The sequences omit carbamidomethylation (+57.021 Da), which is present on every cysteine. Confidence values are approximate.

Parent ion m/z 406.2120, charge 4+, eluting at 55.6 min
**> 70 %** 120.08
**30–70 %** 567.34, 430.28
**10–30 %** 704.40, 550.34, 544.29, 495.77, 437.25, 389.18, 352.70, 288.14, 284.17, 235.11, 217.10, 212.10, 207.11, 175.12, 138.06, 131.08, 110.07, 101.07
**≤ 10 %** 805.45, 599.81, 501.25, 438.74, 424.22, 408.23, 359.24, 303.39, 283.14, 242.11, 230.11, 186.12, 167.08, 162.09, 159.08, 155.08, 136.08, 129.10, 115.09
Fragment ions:
ion	m/z
imm(Q)	101.07
imm(H)	110.07
imm(F)	120.08
internal SA-CO	131.08
internal SA	159.08
y(1)	175.12
a(2)	207.11
internal PN	212.10
b(2)-H2O	217.10
internal TQ	230.11
b(2)	235.11
internal PNA	283.14
y(5)++	284.17
b(3)-H2O	288.14
y(6)++	352.70
y(3)	359.24
b(4)-H2O	389.18
y(4)	430.28
y(8)++	438.74
y(9)++	495.77
y(10)++	544.29
y(5)	567.34
y(11)-NH3++	599.81
y(6)	704.40
y(7)	805.45
Peptide: FSATQPNATHHALAR
ID confidence: near certain, 99%
Elemental formula: C70H108N24O21 | Calculated mass: 1620.8121 Da | Precursor error: +4.2 ppm | Cleavages seen: 10 of 14 | Organism: Drosophila melanogaster

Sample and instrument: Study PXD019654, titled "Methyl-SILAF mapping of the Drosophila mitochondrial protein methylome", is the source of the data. Organism: Drosophila melanogaster. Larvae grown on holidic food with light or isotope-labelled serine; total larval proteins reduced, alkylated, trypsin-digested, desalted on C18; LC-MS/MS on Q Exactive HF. Enzymatic digestion was performed using trypsin. For these spectra the fragmentation method was HCD.